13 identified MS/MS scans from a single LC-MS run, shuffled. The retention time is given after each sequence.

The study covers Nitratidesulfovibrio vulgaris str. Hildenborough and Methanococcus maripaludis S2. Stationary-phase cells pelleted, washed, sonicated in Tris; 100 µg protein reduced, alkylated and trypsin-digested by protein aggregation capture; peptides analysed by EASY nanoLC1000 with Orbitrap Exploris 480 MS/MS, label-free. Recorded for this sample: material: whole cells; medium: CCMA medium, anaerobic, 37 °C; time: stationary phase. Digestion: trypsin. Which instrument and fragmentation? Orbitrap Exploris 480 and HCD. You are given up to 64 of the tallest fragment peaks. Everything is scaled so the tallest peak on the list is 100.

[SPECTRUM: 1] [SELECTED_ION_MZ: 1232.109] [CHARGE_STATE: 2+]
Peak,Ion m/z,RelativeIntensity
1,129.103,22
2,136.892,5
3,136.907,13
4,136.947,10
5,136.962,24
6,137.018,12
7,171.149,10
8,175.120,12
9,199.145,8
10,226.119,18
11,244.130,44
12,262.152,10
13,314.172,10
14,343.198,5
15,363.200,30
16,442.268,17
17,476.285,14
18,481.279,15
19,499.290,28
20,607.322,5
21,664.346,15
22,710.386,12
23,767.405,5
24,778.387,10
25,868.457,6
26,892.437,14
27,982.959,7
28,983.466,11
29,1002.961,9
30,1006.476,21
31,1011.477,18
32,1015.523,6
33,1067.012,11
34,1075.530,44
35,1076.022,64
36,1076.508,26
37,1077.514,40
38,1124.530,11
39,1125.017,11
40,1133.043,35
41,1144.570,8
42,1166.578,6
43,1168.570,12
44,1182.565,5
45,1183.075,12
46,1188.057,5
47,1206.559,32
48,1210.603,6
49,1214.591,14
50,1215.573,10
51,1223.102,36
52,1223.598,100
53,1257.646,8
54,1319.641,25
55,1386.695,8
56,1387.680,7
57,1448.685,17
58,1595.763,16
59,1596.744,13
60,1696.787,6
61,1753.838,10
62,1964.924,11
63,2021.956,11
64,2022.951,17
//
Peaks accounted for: 171.149 a2 | 175.120 y1 | 199.145 b2 | 244.130 int. DK | 262.152 y2 | 314.172 b3 | 343.198 int. VDK | 363.200 y3 | 442.268 b4 | 476.285 y4 | 481.279 b5-H2O | 499.290 b5 | 607.322 y5 | 664.346 y6 | 710.386 b7 | 767.405 b8 | 778.387 y7 | 868.457 b9 | 892.437 y8 | 982.959 y18++ | 983.466 y18++ M+1 | 1002.961 y19-NH3++ | 1006.476 y9 | 1011.477 y19++ | 1015.523 b10 | 1067.012 y20-NH3++ | 1075.530 y20++ | 1077.514 y10 | 1124.530 y21-NH3++ | 1133.043 y21++ | 1144.570 b11 | 1182.565 y22++ | 1183.075 y22++ M+1 | 1206.559 y11 | 1223.102 prec-H2O++ | 1223.598 prec-NH3++ | 1257.646 b12 | 1319.641 y12 | 1386.695 b13 | 1448.685 y13 | 1595.763 y14 | 1696.787 y15 | 1753.838 y16 | 1964.924 y18 | 2021.956 y19 | 2022.951 y19 M+1
ID: VVDKGPNGTFELEANNNGMITSR
Est. probability: 0.99
Other candidates: nothing close
Retention time: 25.2 min

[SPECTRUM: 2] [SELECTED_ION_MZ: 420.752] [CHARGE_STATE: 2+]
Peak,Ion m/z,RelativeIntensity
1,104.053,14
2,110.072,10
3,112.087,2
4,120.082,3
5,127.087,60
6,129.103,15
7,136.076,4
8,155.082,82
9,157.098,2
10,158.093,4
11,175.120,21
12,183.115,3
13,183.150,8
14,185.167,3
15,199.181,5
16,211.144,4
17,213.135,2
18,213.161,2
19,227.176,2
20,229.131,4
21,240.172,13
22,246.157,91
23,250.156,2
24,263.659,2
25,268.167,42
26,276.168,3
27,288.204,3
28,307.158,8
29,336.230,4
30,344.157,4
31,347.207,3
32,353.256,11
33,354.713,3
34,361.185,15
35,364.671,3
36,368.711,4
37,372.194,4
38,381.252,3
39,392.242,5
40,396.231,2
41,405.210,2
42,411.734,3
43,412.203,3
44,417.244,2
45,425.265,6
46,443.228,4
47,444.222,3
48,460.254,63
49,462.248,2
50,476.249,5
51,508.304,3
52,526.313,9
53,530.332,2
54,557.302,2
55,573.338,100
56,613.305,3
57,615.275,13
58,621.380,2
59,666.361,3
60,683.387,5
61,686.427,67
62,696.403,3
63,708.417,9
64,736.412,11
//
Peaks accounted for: 112.087 Imm-R-NH3 | 127.087 a2 | 155.082 b2 | 158.093 y1-NH3 | 175.120 y1 | 183.150 int. PL-CO | 185.167 int. IV-CO | 199.181 int. LI-CO | 211.144 int. PL | 213.161 int. IV | 227.176 int. LI | 229.131 y2-NH3 | 240.172 a3 | 246.157 y2 | 250.156 b3-H2O | 268.167 b3 | 344.157 y3-NH3 | 353.256 a4 | 361.185 y3 | 381.252 b4 | 392.242 y7++ | 443.228 y4-NH3 | 460.254 y4 | 573.338 y5 | 686.427 y6
ID: GPLIVDAR
Est. probability: 0.99
Other candidates: nothing close
Retention time: 18.0 min

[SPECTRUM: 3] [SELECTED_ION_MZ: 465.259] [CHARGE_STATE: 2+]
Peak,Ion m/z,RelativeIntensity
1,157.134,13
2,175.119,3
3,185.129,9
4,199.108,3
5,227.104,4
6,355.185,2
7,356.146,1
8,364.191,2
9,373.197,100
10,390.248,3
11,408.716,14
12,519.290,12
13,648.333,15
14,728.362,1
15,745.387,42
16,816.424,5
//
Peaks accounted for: 157.134 a2 | 175.119 y1 | 185.129 b2 | 199.108 int. PE-CO | 227.104 int. PE | 356.146 int. PEE | 364.191 y6-H2O++ | 373.197 y6++ | 390.248 y3 | 408.716 y7++ | 519.290 y4 | 648.333 y5 | 728.362 y6-NH3 | 745.387 y6 | 816.424 y7
ID: IAPEESKR
Est. probability: 0.99
Other candidates: nothing close
Retention time: 7.0 min

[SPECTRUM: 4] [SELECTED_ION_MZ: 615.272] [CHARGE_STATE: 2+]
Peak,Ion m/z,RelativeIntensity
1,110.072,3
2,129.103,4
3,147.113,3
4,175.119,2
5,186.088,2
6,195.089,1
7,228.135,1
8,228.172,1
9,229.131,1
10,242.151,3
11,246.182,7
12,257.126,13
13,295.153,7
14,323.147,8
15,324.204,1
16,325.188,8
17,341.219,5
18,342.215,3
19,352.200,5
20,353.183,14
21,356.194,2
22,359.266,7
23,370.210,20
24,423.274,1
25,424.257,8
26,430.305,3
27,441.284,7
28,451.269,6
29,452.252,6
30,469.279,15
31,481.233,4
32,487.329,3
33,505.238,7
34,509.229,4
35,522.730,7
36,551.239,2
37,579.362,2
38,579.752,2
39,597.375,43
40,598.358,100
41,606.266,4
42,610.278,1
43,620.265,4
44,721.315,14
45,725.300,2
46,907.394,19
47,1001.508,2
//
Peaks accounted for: 110.072 Imm-H | 175.119 y1 | 186.088 b3 | 295.153 a4 | 323.147 b4 | 481.233 a5 | 505.238 y5 | 509.229 b5 | 522.730 y9++ | 551.239 y10++ | 579.752 y11++ | 606.266 prec-H2O++ | 610.278 b6 | 620.265 y6 | 721.315 y7 | 725.300 b7 | 907.394 y8
ID: AGGHWTDSGGER
Est. probability: 0.99
Other candidates: nothing close
Retention time: 9.0 min

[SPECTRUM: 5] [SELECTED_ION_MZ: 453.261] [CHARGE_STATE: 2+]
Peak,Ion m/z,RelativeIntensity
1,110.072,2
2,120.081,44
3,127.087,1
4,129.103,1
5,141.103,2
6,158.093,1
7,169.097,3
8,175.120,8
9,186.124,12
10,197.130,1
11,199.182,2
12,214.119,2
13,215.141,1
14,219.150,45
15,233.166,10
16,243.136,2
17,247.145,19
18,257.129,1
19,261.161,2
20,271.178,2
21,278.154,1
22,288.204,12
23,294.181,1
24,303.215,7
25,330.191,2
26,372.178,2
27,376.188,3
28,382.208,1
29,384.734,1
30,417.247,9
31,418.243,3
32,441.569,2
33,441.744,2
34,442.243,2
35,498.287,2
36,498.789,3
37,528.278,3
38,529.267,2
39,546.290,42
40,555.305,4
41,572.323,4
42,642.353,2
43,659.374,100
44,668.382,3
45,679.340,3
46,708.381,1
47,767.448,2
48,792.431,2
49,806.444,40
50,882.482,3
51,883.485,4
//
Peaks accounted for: 120.081 Imm-F | 158.093 y1-NH3 | 175.120 y1 | 215.141 int. IE-CO | 219.150 a2 | 233.166 int. FI-CO | 243.136 int. IE | 247.145 b2 | 261.161 int. FI | 271.178 y2-NH3 | 288.204 y2 | 330.191 y5++ | 372.178 int. IEE | 417.247 y3 | 528.278 y4-H2O | 529.267 y4-NH3 | 546.290 y4 | 642.353 y5-NH3 | 659.374 y5 | 806.444 y6
ID: VFIEELR
Est. probability: 0.99
Other candidates: nothing close
Retention time: 26.5 min

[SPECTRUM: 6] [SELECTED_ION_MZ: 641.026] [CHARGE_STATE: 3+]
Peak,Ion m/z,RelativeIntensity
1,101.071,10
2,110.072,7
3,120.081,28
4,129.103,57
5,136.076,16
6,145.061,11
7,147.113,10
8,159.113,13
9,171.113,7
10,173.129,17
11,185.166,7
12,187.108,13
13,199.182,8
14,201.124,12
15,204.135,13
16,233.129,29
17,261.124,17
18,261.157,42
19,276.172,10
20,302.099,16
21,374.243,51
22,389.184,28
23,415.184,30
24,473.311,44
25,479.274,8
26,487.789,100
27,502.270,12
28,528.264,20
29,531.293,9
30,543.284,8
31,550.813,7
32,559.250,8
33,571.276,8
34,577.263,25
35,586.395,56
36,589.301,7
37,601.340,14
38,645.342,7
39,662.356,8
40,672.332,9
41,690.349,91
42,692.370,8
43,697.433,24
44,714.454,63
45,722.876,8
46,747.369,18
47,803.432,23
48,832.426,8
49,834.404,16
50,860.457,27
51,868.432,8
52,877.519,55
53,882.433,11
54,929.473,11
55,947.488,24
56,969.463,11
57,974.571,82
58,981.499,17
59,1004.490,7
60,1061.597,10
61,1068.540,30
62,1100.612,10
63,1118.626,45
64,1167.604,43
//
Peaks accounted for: 101.071 Imm-Q | 120.081 Imm-F | 129.103 y1-H2O | 136.076 Imm-Y | 145.061 int. GS | 147.113 y1 | 171.113 int. IG | 187.108 y2-NH3 | 204.135 y2 | 233.129 int. PY-CO | 261.124 int. PY | 261.157 y3 | 276.172 b2 | 302.099 int. DAD | 374.243 y4 | 389.184 int. PYQ | 415.184 int. DADL | 473.311 y5 | 479.274 y9-NH3++ | 487.789 y9++ | 502.270 int. PYQL | 550.813 y11-H2O++ | 559.250 b5-H2O | 577.263 b5 | 586.395 y6 | 601.340 int. PYQLV | 662.356 a6 | 672.332 b6-H2O | 690.349 b6 | 697.433 y7-NH3 | 714.454 y7 | 803.432 b7 | 860.457 b8 | 877.519 y8 | 929.473 b9-H2O | 947.488 b9 | 974.571 y9 | 1061.597 y10 | 1100.612 y11-H2O | 1118.626 y11
ID: FKDADLIGSPYQLVLGGK
Est. probability: 0.99
Other candidates: nothing close
Retention time: 35.4 min

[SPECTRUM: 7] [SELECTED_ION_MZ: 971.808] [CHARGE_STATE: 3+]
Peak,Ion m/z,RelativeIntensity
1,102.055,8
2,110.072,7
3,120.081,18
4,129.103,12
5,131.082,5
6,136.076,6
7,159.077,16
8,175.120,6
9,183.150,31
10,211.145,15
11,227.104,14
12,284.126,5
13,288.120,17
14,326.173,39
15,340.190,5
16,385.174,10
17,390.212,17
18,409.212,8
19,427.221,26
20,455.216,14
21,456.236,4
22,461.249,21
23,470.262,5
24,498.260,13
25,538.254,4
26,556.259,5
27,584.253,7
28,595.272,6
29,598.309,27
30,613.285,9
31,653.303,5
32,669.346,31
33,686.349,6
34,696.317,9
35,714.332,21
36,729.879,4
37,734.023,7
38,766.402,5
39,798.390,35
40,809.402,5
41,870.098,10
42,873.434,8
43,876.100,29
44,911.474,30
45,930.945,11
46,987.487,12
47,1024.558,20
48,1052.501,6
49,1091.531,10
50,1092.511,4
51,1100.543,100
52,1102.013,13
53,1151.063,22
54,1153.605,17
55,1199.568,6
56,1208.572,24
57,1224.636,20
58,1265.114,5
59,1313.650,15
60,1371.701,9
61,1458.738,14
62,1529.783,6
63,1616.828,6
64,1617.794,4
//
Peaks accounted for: 102.055 Imm-E | 110.072 Imm-H | 120.081 Imm-F | 131.082 a2 | 159.077 b2 | 175.120 y1 | 183.150 int. PI-CO | 211.145 int. PI | 227.104 int. EP | 284.126 int. GEP | 288.120 b3 | 326.173 y7-H2O++ | 340.190 int. EPI | 385.174 b4 | 390.212 y4 | 427.221 int. PIDT | 455.216 int. EPID | 456.236 y9++ | 461.249 y5 | 470.262 a5 | 498.260 b5 | 595.272 b6-H2O | 598.309 y6 | 613.285 b6 | 669.346 y7 | 686.349 y13++ | 696.317 b7-H2O | 714.332 b7 | 729.879 y14++ | 798.390 y8 | 873.434 y17++ | 876.100 y25+++ | 911.474 y9 | 930.945 y18++ | 987.487 y19++ | 1024.558 y10 | 1091.531 y21-H2O++ | 1100.543 y21++ | 1151.063 y22++ | 1153.605 y11 | 1199.568 y23-H2O++ | 1208.572 y23++ | 1224.636 y12 | 1265.114 y24++ | 1313.650 y25++ | 1371.701 y13 | 1458.738 y14 | 1529.783 y15 | 1616.828 y16
ID: TGEPIDTPELDESASFAELLEAHAGGTR
Est. probability: 0.99
Other candidates: nothing close
Retention time: 41.7 min

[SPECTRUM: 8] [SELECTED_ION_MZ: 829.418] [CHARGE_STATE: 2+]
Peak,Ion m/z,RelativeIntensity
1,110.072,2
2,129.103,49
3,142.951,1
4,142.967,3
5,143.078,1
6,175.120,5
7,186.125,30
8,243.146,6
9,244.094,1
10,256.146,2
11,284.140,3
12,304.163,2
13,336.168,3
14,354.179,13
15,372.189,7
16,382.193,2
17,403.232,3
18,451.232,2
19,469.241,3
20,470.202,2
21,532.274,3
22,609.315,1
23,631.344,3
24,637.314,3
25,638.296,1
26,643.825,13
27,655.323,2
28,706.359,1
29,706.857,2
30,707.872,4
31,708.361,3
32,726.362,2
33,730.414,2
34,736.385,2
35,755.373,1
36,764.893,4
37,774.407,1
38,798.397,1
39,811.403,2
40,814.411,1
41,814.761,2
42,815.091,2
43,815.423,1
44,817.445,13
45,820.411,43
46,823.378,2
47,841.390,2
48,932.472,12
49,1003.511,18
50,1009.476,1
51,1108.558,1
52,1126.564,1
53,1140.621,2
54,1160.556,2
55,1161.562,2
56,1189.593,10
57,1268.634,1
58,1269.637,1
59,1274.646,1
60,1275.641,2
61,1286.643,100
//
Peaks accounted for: 175.120 y1 | 186.125 int. GK | 243.146 int. GGK | 244.094 b3 | 256.146 int. PW-CO | 284.140 int. PW | 304.163 y2 | 354.179 b4-H2O | 372.189 b4 | 403.232 y3 | 451.232 b5-H2O | 469.241 b5 | 532.274 y4 | 631.344 y5 | 637.314 b6-H2O | 638.296 b6-NH3 | 643.825 y11++ | 655.323 b6 | 707.872 y12++ | 726.362 b7 | 730.414 y6 | 736.385 y13++ | 764.893 y14++ | 817.445 y7 | 820.411 prec-H2O++ | 823.378 b8-H2O | 841.390 b8 | 932.472 y8 | 1003.511 y9 | 1009.476 b10-H2O | 1108.558 b11-H2O | 1126.564 b11 | 1189.593 y10 | 1268.634 y11-H2O | 1269.637 y11-H2O M+1 | 1286.643 y11
ID: EGGKPWADSVVEVER
Est. probability: 0.99
Other candidates: nothing close
Retention time: 23.9 min

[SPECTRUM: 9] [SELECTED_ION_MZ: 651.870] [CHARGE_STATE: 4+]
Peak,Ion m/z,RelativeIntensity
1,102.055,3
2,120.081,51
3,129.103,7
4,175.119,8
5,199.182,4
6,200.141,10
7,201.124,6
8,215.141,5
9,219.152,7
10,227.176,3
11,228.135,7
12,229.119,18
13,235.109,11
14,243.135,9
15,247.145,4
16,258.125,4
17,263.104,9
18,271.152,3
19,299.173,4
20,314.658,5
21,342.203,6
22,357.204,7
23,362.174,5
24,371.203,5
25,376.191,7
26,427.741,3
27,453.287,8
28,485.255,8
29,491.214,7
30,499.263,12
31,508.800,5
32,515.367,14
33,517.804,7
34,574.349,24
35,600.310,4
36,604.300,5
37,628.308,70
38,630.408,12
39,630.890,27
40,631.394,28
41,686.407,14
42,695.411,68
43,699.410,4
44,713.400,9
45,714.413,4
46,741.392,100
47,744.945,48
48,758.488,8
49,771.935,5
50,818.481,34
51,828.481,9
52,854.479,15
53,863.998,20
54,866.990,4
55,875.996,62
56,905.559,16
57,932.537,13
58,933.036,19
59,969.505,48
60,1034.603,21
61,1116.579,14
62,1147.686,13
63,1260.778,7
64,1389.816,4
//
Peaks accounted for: 102.055 Imm-E | 120.081 Imm-F | 175.119 y1 | 199.182 int. LL-CO | 201.124 int. ID-CO | 215.141 int. EL-CO | 219.152 int. FV-CO | 227.176 int. LL | 229.119 int. ID | 235.109 int. DF-CO | 243.135 int. EL | 247.145 int. FV | 263.104 int. DF | 271.152 b2 | 314.658 b5++ | 342.203 int. LLD | 362.174 int. DFV | 371.203 b6++ | 376.191 int. LDF | 427.741 b7++ | 453.287 y7++ | 485.255 b8++ | 491.214 int. DFVE | 499.263 b4 | 508.800 y8-H2O++ | 515.367 y4 | 517.804 y8++ | 574.349 y9++ | 600.310 a5 | 628.308 b5 | 630.890 y10++ | 631.394 y10++ M+1 | 686.407 y11-H2O++ | 695.411 y11++ | 713.400 a6 | 741.392 b6 | 744.945 y12++ | 758.488 y6 | 818.481 y13++ | 854.479 b7 | 866.990 y14-H2O++ | 875.996 y14++ | 905.559 y7 | 932.537 y15++ | 933.036 y15++ M+1 | 969.505 b8 | 1034.603 y8 | 1116.579 b9 | 1147.686 y9 | 1260.778 y10 | 1389.816 y11
ID: NRIDELLDFVELLEFKDKIVR
Est. probability: 0.99
Other candidates: nothing close
Retention time: 49.3 min

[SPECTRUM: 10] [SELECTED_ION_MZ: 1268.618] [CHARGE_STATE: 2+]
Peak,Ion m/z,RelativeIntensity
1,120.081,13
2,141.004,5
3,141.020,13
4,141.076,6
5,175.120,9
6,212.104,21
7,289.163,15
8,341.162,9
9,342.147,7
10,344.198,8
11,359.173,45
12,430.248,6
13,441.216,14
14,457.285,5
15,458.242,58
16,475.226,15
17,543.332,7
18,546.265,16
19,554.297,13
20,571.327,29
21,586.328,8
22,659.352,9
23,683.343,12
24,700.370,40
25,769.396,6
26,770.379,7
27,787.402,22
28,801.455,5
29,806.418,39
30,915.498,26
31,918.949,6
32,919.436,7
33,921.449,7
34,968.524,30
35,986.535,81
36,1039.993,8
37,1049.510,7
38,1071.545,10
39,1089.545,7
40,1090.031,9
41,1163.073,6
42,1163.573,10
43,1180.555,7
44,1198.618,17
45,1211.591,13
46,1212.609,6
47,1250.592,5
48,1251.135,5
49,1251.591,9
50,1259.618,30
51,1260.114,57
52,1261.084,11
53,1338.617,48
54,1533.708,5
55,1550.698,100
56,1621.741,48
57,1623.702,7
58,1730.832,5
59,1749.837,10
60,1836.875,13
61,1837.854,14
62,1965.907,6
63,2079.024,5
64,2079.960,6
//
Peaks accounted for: 120.081 Imm-F | 175.120 y1 | 212.104 b2 | 289.163 y2 | 341.162 b3-H2O | 342.147 b3-NH3 | 344.198 int. PFV | 359.173 b3 | 430.248 a4 | 441.216 b4-NH3 | 457.285 int. PFVL | 458.242 b4 | 475.226 y4 | 543.332 a5 | 546.265 y5 | 554.297 b5-NH3 | 571.327 b5 | 586.328 int. PFVLE | 659.352 y6 | 683.343 b6-NH3 | 700.370 b6 | 769.396 b7-H2O | 770.379 b7-NH3 | 787.402 b7 | 806.418 y7 | 915.498 b8 | 921.449 y8 | 968.524 b9-H2O | 986.535 b9 | 1039.993 y19++ | 1049.510 y9 | 1163.073 y21++ | 1163.573 y21++ M+1 | 1180.555 y10 | 1198.618 b11 | 1211.591 y22++ | 1259.618 prec-H2O++ | 1260.114 prec-NH3++ | 1338.617 y12 | 1550.698 y14 | 1621.741 y15 | 1749.837 y16 | 1836.875 y17 | 1965.907 y18
ID: NPFVLESKAPDGTMQDFLAGENR
Est. probability: 0.99
Other candidates: nothing close
Retention time: 34.6 min

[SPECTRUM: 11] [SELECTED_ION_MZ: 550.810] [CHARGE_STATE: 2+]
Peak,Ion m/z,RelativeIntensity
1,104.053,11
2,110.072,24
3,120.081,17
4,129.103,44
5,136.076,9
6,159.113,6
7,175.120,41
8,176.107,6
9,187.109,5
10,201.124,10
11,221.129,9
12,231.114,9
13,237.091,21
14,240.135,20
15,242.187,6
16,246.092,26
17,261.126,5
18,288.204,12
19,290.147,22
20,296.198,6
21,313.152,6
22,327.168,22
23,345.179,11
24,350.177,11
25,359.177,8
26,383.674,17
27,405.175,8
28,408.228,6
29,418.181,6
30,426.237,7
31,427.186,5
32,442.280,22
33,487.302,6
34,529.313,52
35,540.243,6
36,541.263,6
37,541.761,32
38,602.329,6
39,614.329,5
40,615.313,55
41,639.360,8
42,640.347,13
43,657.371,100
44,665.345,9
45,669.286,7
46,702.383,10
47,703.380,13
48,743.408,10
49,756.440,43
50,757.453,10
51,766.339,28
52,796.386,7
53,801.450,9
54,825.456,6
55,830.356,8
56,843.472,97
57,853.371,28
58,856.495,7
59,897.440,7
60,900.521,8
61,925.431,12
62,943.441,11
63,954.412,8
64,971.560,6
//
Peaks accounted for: 159.113 int. SV-CO | 175.120 y1 | 187.109 int. SV | 201.124 int. SI | 240.135 b3-H2O | 313.152 int. QSP | 327.168 b4-H2O | 345.179 b4 | 426.237 b5-H2O | 442.280 y4 | 529.313 y5 | 639.360 y6-H2O | 640.347 y6-NH3 | 657.371 y6 | 756.440 y7 | 825.456 y8-H2O | 843.472 y8
ID: GSISVQSPVAR
Est. probability: 0.99
Other candidates: nothing close
Likely co-fragmented peptide: RLYTMMER (2+, m/z 550.28): 665.345 b5 | 796.386 b6 | 830.356 y6 | 925.431 b7 | 943.441 y7
Retention time: 16.3 min

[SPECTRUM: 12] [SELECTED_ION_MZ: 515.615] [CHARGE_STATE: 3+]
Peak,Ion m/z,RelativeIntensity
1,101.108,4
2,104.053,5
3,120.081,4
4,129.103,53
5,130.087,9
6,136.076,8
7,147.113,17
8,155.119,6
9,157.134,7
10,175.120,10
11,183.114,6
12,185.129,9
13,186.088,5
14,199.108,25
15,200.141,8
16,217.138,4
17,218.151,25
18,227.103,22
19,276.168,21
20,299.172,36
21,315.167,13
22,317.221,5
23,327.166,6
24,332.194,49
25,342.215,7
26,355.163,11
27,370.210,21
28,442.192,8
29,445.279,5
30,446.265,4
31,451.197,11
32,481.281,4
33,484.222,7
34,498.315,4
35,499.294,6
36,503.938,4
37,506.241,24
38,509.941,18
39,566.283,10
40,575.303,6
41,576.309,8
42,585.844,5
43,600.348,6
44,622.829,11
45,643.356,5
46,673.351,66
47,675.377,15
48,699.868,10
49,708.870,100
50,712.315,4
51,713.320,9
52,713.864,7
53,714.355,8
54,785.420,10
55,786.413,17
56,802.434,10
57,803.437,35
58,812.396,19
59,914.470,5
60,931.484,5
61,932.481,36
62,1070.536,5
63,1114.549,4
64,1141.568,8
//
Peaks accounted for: 101.108 a1 | 120.081 Imm-F | 136.076 Imm-Y | 175.120 y1 | 183.114 b2-NH3 | 200.141 b2 | 276.168 y2 | 509.941 prec-NH3+++ | 566.283 y8++ | 622.829 y9++ | 673.351 y10++ | 699.868 y11-H2O++ | 708.870 y11++ | 812.396 y6
ID: KATLYRPYFETR
Est. probability: 0.99
Other candidates: nothing close
Retention time: 18.7 min

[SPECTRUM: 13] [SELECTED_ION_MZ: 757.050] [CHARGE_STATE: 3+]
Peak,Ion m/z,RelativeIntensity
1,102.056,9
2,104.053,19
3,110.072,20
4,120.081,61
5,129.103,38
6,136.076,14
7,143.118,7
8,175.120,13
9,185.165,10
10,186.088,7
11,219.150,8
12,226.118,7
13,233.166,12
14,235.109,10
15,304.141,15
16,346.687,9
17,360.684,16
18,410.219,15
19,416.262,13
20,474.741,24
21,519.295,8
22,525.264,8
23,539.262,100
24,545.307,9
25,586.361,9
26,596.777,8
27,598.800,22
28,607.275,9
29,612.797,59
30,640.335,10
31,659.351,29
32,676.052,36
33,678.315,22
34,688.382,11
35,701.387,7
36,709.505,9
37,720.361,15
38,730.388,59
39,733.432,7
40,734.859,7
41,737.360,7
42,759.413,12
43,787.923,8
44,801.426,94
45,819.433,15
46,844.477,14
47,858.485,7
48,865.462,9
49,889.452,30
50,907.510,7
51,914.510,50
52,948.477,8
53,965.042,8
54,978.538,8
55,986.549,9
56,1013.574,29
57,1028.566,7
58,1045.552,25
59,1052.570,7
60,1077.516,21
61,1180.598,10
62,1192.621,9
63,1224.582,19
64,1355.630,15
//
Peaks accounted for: 102.056 Imm-E | 104.053 Imm-M | 110.072 Imm-H | 120.081 Imm-F | 175.120 y1 | 186.088 int. AN | 304.141 b5++ | 360.684 b6++ | 410.219 b7++ | 416.262 y4 | 474.741 b8++ | 539.262 b9++ | 545.307 y5 | 607.275 b5 | 612.797 b10++ | 659.351 y6 | 678.315 b11++ | 720.361 b6 | 730.388 y7 | 734.859 b12++ | 801.426 y8 | 819.433 b7 | 914.510 y9 | 948.477 b8 | 1045.552 y10 | 1077.516 b9 | 1192.621 y11 | 1224.582 b10 | 1355.630 b11
ID: HFGHQIVEEFMIAANEAVAR
Est. probability: 0.99
Other candidates: nothing close
Retention time: 41.2 min